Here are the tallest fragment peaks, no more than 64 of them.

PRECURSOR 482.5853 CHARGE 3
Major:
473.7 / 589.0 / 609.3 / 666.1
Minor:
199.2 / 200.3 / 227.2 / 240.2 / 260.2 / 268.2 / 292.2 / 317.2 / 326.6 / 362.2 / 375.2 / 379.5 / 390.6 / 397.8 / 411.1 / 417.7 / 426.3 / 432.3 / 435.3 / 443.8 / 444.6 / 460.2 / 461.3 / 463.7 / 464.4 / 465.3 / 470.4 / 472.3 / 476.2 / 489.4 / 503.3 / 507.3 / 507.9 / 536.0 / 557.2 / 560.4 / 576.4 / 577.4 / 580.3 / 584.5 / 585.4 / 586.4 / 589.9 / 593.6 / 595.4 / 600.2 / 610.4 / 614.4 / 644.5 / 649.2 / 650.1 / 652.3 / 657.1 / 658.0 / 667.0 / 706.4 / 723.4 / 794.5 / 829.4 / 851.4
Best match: (cam)-KFGAVYQYGDIK
Assignment confidence: 50%
Other contenders: K(cam)FGAVYQYGDIK 20%
Measured neutral mass: 1444.734 Da
Peak identities (best match): y2+ at 260.2, y3+ at 375.2, b7++ at 426.3, y4+ at 432.3, y7++ at 443.8, b4+ at 461.3, b8++ at 507.9, b5+ at 560.4, y5+ at 595.4, y6+ or b6+ at 723.4, b7+ at 851.4

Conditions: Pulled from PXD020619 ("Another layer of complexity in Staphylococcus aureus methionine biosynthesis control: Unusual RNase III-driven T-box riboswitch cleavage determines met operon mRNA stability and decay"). Species: Staphylococcus aureus subsp. aureus str. Newman. Sample details: strain: Newman; material: cells; medium: chemically defined medium without methionine; treatment: methionine addition after methionine deprivation; dose: 10 mM methionine; time: 240 min after methionine addition; method: Orbitrap Elite, label-free. Digested with trypsin. Peptide fragmentation: CID. MS2 resolution: low (0.5 m/z tolerance).